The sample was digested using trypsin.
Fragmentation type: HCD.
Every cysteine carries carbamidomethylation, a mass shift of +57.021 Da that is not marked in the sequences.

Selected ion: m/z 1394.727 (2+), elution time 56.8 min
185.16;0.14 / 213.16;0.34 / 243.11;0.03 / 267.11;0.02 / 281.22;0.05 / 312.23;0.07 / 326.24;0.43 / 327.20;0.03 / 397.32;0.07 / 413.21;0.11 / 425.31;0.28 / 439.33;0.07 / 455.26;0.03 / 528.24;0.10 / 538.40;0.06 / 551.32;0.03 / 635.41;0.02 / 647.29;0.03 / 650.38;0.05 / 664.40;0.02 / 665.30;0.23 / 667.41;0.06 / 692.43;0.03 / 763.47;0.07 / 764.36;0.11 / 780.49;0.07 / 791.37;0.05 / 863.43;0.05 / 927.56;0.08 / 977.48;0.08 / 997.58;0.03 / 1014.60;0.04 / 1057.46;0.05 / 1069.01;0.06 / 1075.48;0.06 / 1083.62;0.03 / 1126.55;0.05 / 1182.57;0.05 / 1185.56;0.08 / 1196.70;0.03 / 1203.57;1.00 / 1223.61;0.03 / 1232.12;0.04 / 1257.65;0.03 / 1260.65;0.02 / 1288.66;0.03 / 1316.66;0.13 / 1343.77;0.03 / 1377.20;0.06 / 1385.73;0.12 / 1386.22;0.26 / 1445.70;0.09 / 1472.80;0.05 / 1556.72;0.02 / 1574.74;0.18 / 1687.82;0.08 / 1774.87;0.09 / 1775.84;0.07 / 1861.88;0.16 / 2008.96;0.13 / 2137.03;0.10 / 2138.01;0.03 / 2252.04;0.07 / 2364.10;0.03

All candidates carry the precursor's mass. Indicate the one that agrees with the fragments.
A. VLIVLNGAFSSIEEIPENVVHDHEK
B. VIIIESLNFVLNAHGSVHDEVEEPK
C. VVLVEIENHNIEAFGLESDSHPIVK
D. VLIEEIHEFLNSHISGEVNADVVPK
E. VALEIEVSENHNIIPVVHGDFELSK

Option A, VLIVLNGAFSSIEEIPENVVHDHEK.

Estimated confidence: secure, 99%
Annotation: 185.16 (a2) | 213.16 (b2) | 243.11 (int(NGA)) | 267.11 (int(HE)) | 326.24 (b3) | 327.20 (int(VLN)) | 397.32 (a4) | 413.21 (y3) | 425.31 (b4) | 439.33 (int(LIVL)) | 528.24 (y4) | 538.40 (b5) | 635.41 (b6-17) | 647.29 (y5-18) | 665.30 (y5) | 692.43 (b7-17) | 763.47 (b8-17) | 764.36 (y6) | 780.49 (b8) | 863.43 (y7) | 927.56 (b9) | 977.48 (y8) | 997.58 (b10-17) | 1014.60 (b10) | 1069.01 (y19(2+)) | 1083.62 (b11-18) | 1182.57 (y21(2+)) | 1185.56 (y10-18) | 1196.70 (b12-18) | 1203.57 (y10) | 1223.61 (y22-17(2+)) | 1232.12 (y22(2+)) | 1288.66 (y23(2+)) | 1316.66 (y11) | 1385.73 (p-18(2+)) | 1386.22 (p-17(2+)) | 1445.70 (y12) | 1472.80 (b14) | 1556.72 (y13-18) | 1574.74 (y13) | 1687.82 (y14) | 1774.87 (y15) | 1861.88 (y16) | 2008.96 (y17) | 2137.03 (y19)